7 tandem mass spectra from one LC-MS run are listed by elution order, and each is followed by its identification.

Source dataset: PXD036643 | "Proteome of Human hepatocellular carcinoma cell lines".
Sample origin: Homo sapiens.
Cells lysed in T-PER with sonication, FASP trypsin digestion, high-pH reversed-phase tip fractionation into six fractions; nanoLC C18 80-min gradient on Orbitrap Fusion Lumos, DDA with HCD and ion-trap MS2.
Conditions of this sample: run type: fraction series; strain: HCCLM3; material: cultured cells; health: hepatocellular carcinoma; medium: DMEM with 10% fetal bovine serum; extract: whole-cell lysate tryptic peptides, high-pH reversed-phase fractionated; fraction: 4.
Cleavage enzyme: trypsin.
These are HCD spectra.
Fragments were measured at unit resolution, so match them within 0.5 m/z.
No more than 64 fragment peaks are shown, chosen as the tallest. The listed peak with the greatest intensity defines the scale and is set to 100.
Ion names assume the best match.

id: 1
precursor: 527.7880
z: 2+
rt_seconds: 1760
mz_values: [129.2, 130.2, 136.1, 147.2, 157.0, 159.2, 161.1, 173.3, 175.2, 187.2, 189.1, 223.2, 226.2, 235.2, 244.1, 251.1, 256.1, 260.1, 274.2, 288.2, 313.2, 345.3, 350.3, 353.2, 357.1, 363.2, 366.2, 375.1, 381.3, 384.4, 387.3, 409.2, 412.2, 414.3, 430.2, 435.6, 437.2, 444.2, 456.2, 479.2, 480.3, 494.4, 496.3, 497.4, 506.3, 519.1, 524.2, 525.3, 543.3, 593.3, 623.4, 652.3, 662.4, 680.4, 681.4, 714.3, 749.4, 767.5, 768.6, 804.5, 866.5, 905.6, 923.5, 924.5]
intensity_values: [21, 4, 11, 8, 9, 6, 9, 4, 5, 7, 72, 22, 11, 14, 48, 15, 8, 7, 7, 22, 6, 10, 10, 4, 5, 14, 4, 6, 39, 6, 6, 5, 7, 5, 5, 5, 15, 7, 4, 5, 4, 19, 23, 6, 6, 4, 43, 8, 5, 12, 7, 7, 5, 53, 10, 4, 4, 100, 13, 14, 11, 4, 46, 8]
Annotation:
129.2  y1-H2O
147.2  y1
161.1  a2
189.1  b2
226.2  y2-H2O
244.1  y2
260.1  a3
288.2  b3
357.1  b4-H2O
363.2  y3-H2O
381.3  y3
384.4  y7(2+)
444.2  b5-H2O
494.4  y4
543.3  b6-H2O
593.3  y5
662.4  y6-H2O
680.4  y6
681.4  y6 isotope
749.4  y7-H2O
767.5  y7
768.6  y7 isotope
866.5  y8
923.5  y9
924.5  y9 isotope
Proposed sequence: MGVSSVIHPK, probability 99%
Mods: none | Theoretical neutral mass: 1053.5641 Da | Mass error: -2.5 ppm | Observed mass: 1053.561 Da

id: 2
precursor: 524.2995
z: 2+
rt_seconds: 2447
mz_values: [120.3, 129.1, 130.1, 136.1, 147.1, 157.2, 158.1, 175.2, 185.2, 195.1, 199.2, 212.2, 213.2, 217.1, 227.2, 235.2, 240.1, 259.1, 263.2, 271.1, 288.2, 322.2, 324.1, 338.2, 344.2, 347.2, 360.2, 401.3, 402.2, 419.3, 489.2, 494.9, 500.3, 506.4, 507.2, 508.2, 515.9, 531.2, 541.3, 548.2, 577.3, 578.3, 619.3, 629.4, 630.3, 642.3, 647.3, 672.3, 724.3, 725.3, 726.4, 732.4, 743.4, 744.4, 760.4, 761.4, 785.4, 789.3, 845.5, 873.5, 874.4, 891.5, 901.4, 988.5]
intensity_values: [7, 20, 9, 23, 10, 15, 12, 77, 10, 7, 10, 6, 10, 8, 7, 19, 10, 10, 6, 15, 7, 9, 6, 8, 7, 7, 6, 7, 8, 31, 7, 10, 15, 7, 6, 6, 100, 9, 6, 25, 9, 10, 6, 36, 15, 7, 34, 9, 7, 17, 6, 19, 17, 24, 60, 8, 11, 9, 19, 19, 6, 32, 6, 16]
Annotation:
129.1  a1
157.2  y1-H2O
175.2  y1
271.1  y2-NH3
288.2  y2
324.1  b5(2+)
401.3  y3
402.2  b3-NH3
419.3  b3
500.3  y4
531.2  b4-NH3
548.2  b4
619.3  a5
629.4  y5
630.3  y5 isotope
647.3  b5
732.4  a6
743.4  b6-NH3
744.4  y6
760.4  b6
761.4  b6 isotope
845.5  a7
873.5  b7
891.5  y7
Proposed sequence: RFDEVLIR, probability 99%
Mods: none | Theoretical neutral mass: 1046.5873 Da | Mass error: -2.7 ppm | Observed mass: 1046.584 Da

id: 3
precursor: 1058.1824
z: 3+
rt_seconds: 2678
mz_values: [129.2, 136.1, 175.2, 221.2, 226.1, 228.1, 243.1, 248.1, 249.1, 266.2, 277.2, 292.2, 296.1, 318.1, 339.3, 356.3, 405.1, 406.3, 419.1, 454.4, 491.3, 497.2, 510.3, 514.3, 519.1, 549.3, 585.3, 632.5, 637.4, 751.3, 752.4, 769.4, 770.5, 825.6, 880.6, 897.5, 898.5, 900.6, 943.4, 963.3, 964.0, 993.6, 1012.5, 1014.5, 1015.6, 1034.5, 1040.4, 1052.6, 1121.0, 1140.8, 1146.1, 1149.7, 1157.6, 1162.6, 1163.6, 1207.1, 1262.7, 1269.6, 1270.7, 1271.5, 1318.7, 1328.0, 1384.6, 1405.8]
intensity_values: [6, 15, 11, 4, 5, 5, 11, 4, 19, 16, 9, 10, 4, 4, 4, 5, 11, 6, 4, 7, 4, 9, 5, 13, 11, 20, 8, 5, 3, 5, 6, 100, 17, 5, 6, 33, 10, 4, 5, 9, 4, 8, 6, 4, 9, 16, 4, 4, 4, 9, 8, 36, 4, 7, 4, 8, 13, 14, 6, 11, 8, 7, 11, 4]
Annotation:
136.1  imm(Y)
175.2  y1
249.1  a2
277.2  b2
405.1  b3
491.3  a4
497.2  y5-NH3
514.3  y5
519.1  b4
585.3  y6
751.3  y8-H2O
752.4  y8-NH3
769.4  y8
770.5  y8 isotope
897.5  y9
898.5  y9 isotope
1034.5  y10
1121.0  y22(2+)
1140.8  y23-H2O(2+)
1149.7  y23(2+)
1162.6  y11
1163.6  y11 isotope
1207.1  y24(2+)
1269.6  b11
1270.7  b11 isotope
1271.5  y25(2+)
1318.7  y13
1384.6  y27(2+)
1405.8  y14
Proposed sequence: IYQNIQDGSLDLNAAESGVQHKPSAPQGGR with a sodium ion in place of a proton (+21.982 Da); the site is not settled, probability 90%
Observed mass: 3171.525 Da

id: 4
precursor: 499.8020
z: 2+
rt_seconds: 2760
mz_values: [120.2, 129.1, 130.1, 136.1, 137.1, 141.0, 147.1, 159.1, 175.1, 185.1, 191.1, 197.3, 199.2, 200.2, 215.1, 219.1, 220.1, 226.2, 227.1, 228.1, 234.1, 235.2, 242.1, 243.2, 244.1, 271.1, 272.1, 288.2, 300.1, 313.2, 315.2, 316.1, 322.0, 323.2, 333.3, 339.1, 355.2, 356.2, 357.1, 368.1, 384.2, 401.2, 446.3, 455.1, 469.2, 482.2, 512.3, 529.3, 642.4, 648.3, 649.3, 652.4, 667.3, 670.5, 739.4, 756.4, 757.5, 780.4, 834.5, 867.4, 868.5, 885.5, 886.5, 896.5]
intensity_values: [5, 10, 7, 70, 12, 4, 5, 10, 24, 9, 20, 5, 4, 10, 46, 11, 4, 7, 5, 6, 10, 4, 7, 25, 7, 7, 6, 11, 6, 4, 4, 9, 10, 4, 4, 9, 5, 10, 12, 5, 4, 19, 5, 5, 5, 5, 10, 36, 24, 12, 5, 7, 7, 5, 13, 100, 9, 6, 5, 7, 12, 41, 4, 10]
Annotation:
175.1  y1
215.1  a2
243.2  b2
271.1  y2-NH3
288.2  y2
322.0  y5(2+)
339.1  b3-H2O
357.1  b3
384.2  y3-NH3
401.2  y3
512.3  y4-NH3
529.3  y4
642.4  y5
739.4  y6-NH3
756.4  y6
757.5  y6 isotope
867.4  y7-H2O
868.5  y7-NH3
885.5  y7
886.5  y7 isotope
Proposed sequence: LENLQIIR, probability 99%
Mods: none | Theoretical neutral mass: 997.5920 Da | Mass error: -2.6 ppm | Observed mass: 997.589 Da

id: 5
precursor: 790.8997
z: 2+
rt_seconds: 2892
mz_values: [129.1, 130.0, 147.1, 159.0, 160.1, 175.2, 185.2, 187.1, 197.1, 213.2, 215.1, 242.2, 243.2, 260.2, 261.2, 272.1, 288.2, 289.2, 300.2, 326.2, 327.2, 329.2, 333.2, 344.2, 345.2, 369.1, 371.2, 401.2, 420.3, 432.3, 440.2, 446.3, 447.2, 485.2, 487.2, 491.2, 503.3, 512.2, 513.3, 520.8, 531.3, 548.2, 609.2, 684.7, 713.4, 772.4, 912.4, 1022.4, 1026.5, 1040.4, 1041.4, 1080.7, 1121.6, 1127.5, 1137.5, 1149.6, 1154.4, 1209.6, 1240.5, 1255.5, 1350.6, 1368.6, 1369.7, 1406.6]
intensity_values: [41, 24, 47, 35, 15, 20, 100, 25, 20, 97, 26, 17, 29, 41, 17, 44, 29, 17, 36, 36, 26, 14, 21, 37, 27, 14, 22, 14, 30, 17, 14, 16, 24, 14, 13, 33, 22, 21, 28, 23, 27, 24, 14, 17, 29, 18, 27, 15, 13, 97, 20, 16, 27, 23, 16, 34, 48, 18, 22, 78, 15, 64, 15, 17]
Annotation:
129.1  y1-H2O
147.1  y1
185.2  a2
213.2  b2
326.2  b3
333.2  y3
432.3  y4
513.3  a5
520.8  y9(2+)
684.7  y12(2+)
1040.4  y9
1041.4  y9 isotope
1149.6  b10
1154.4  y10
1255.5  y11
1368.6  y12
1369.7  y12 isotope
1406.6  a13
Proposed sequence: IVLTNPVC[Carbamidomethyl]TEVGEK, carrying a sodium ion in place of a proton (+21.982 Da) at an undetermined site, probability 90%
Observed mass: 1579.785 Da

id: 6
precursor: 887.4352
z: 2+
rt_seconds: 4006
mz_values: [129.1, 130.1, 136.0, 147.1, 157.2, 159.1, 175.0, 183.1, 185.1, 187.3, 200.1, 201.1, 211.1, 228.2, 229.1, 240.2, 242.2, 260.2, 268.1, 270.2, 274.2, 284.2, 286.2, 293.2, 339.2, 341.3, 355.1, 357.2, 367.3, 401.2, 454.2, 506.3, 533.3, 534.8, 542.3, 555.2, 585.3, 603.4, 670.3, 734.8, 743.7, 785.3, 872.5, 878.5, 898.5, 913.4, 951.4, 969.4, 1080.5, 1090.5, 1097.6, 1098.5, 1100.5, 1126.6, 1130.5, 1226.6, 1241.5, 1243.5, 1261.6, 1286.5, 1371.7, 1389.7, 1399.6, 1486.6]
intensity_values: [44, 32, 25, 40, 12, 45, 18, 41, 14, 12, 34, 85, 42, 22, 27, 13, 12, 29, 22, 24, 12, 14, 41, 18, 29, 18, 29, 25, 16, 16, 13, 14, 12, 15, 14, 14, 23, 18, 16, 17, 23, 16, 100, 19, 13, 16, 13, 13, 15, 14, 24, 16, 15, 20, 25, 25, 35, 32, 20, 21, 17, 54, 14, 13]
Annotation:
129.1  y1-H2O
136.0  imm(Y)
147.1  y1
159.1  imm(W)
201.1  a2
211.1  b2-H2O
229.1  b2
242.2  y2-H2O
260.2  y2
268.1  b3-H2O
286.2  b3
357.2  a4
367.3  b4-H2O
533.3  y4
670.3  y5
785.3  y6
878.5  p-H2O(2+)
913.4  y7
1080.5  y9-NH3
1097.6  y9
1098.5  y9 isotope
1226.6  y10
1241.5  b11
1371.7  y11-H2O
1389.7  y11
Proposed sequence: EVGVYEALKDDSWLK, carrying a sodium ion in place of a proton (+21.982 Da) at an undetermined site, probability 90%
Observed mass: 1772.856 Da

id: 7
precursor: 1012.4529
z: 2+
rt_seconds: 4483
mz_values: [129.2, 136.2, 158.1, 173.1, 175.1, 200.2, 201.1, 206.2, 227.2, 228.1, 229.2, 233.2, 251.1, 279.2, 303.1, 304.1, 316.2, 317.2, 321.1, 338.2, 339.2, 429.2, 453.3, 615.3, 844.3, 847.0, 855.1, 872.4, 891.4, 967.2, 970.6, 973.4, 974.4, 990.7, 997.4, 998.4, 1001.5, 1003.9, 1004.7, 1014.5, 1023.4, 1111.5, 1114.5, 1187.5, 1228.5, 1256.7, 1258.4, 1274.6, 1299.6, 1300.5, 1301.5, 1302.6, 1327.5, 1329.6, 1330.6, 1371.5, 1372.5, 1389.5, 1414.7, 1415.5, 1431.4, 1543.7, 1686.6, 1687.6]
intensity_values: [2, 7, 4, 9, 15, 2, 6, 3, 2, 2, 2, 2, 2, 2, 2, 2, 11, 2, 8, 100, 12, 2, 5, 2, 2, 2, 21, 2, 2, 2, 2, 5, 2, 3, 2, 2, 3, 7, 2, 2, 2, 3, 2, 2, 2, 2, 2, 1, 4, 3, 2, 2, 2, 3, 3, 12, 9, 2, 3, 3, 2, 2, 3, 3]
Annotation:
136.2  imm(Y)
158.1  y1-NH3
173.1  a2
175.1  y1
201.1  b2
338.2  y2 or b3
453.3  y3
973.4  a8
1001.5  b8
1114.5  b9
1329.6  b11
1330.6  b11 isotope
1414.7  a12
Proposed sequence: SLDLFNC[Carbamidomethyl]EITNLEDYR + a sodium ion in place of a proton (+21.982 Da) (site open), probability 90%
Observed mass: 2022.891 Da